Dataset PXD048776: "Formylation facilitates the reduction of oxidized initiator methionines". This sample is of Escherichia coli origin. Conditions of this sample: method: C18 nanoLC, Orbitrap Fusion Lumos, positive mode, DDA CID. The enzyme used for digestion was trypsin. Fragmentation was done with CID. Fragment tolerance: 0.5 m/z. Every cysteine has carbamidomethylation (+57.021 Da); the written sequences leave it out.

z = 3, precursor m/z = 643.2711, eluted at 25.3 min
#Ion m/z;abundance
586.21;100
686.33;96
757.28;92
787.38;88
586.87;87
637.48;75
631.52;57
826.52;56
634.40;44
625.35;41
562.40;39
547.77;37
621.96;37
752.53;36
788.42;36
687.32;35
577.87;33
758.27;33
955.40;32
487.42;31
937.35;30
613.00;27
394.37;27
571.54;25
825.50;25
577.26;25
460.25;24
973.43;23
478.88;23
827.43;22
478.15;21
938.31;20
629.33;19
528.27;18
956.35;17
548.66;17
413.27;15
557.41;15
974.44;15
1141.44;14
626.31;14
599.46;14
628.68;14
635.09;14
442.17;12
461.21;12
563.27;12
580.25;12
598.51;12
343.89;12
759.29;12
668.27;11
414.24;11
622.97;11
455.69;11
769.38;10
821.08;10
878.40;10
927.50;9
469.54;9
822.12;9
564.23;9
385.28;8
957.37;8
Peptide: TADHGCDPTWTGTDHTR (near certain)
Elemental formula: C78H114N26O30S; Calculated mass: 1926.7915 Da; Mass error: -0.0 ppm; Intensity explained: 56%; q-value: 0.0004; Source protein: Phosphopentomutase (deoB, P0A6K8); Residues: 345-361; Species: Escherichia coli; Neutral mass: 1926.791 Da; Peptide ends: one end was not made by the enzyme; Order not shown by the fragments: T1-A2, G5-D7, P8-T9, H15-R17
Peak identities: 413.27 is y3, 528.27 is y4, 629.33 is y5, 686.33 is y6, 343.89 is y6^2, 787.38 is y7, 394.37 is y7^2, 973.43 is y8, 487.42 is y8^2, 752.53 is y13^2, 821.08 is y14^2, 547.77 is y14^3, 878.40 is y15^2, 757.28 is b7, 955.40 is b9, 1141.44 is b10, 571.54 is b10^2, 621.96 is b11^2, 668.27 is y6-H2O, 769.38 is y7-H2O, 562.40 is b10-H2O^2, 613.00 is b11-H2O^2, 586.21 is y10^2 or y15^3, 637.48 is precursor-H2O^3, 687.32 is y6 isotope, 788.42 is y7 isotope, 956.35 is b9 isotope, 974.44 is y8 isotope